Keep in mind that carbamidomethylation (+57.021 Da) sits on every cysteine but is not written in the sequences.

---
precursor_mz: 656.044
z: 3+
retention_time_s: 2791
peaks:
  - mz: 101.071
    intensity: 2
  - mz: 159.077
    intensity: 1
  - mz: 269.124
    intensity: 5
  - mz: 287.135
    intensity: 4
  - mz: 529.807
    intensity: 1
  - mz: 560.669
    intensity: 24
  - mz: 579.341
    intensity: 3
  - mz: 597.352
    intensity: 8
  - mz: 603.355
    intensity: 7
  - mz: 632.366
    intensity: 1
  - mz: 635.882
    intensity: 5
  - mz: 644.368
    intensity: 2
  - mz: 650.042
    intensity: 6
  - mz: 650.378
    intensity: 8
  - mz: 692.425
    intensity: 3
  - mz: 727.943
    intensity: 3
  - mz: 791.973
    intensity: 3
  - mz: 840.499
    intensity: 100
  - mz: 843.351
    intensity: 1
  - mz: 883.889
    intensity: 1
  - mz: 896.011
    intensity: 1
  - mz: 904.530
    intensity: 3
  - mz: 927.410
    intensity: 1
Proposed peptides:
1. ASQPQALLVIARGLQTSGR [90%]
Molecular formula: C84H148N28O26 | Calculated mass: 1965.1120 Da | Matched intensity: 93% | Precursor neutral mass: 1965.110 Da | Stretches of unproven order: I10-R19
Peak identities:
529.81 y10++
579.34 y11++
635.88 y12++
692.43 y13++
727.94 y14++
791.97 y15++
840.50 y16++
560.67 y16+++
904.53 y17++
603.36 y17+++
632.37 y18+++
159.08 b2
287.14 b3
896.01 y17-NH3++
269.12 b3-H2O
650.04 prec-H2O+++
101.07 imm. Q
650.38 prec-H2O+++ M+1

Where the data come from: Sample conditions: run type: standard. These are HCD spectra. These are synthetic peptides, not a digest.